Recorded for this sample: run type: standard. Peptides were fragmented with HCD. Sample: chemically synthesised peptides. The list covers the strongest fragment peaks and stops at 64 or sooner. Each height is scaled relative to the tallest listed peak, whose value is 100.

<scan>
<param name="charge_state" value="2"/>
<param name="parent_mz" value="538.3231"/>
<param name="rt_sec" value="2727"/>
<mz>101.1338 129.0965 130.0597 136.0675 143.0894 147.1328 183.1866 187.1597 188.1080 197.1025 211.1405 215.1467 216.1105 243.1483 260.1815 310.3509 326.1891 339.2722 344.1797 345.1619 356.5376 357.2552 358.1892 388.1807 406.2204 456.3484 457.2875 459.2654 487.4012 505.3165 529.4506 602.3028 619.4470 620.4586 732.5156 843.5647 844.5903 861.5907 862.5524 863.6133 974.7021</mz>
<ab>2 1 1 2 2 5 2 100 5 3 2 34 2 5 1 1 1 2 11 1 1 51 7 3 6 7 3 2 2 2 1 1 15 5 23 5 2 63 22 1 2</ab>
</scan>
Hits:
#1 TLEIYVPIK | 0.70
Ions assigned:
344.1797,b3
357.2552,y3